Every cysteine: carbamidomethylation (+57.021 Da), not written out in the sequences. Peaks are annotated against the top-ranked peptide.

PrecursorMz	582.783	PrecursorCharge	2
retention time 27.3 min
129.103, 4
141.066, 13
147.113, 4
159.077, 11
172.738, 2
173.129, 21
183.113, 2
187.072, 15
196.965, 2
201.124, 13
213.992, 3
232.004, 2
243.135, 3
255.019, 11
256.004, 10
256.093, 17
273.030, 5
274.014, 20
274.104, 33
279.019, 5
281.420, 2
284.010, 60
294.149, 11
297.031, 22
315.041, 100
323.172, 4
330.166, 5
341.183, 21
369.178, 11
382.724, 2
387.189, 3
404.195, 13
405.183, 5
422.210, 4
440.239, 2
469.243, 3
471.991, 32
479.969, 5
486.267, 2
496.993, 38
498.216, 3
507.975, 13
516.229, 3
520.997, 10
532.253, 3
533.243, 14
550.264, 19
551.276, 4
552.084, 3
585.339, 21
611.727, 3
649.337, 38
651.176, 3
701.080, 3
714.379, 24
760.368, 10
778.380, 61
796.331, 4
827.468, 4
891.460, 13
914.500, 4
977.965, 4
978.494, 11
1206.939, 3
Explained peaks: y1 at 147.113; y2 at 294.149; y3 at 422.210; y4 at 550.264; y5 at 649.337; y6 at 778.380; y7 at 891.460; y8 at 978.494; b2 at 187.072; b3 at 274.104; b4 at 387.189; b5 at 516.229; y1-H2O at 129.103; y3-H2O at 404.195; y3-NH3 at 405.183; y4-CH4SO at 486.267; y4-H2O at 532.253; y4-NH3 at 533.243; y5-CH4SO at 585.339; y6-CH4SO at 714.379; y6-H2O at 760.368; y7-CH4SO at 827.468; y8-CH4SO at 914.500; b3-H2O at 256.093; b4-H2O at 369.178; b5-H2O at 498.216; a2 at 159.077; internal-SLE at 330.166
Suggested sequence: ADSLEVQQM[+15.9949]K (confidence 0.99)
Modified residues: oxidation on M9 | Theoretical neutral mass: 1163.5492 Da | From protein: Merlin (NF2, P35240) | Taxon: Homo sapiens | Observed mass: 1163.551 Da

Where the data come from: Sample: Homo sapiens. Proteolysis was carried out with trypsin. Fragmentation used: HCD.